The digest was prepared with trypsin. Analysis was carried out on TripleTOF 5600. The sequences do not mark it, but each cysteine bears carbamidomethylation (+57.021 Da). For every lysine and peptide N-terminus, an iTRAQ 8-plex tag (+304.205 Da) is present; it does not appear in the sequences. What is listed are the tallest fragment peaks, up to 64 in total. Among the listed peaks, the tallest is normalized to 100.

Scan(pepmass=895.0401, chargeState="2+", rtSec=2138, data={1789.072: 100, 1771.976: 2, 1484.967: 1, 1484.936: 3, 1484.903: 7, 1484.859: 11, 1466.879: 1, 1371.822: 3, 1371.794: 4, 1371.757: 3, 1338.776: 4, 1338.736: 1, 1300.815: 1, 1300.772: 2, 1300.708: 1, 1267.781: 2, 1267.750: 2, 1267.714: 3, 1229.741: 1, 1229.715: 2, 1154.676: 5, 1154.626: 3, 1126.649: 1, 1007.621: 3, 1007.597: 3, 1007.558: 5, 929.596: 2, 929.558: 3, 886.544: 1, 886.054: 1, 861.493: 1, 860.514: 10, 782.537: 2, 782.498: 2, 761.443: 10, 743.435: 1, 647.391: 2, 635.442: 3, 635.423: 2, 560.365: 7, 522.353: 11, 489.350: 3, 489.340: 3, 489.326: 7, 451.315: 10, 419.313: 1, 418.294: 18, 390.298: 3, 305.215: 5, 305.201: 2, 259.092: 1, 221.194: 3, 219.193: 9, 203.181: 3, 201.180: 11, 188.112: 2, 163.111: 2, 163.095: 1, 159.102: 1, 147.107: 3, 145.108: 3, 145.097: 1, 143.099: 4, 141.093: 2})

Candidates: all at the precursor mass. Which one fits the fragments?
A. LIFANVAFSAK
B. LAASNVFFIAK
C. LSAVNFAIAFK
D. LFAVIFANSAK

B, sequence LAASNVFFIAK. Matched ions (b and y): 6 for A, 17 for B, 6 for C and 6 for D.

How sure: 0.99
Identified fragments:
y1	451.32
y2	522.35
y3	635.44
y4	782.50
y5	929.56
y8	1229.72
y9	1300.77
y10	1371.79
b1	418.29
b2	489.34
b3	560.37
b4	647.39
b5	761.44
b6	860.51
b7	1007.60
b9	1267.75
b10	1338.78
b5-H2O	743.44
a1	390.30
p-H2O^2	886.05
p-NH3^2	886.54
p	1789.07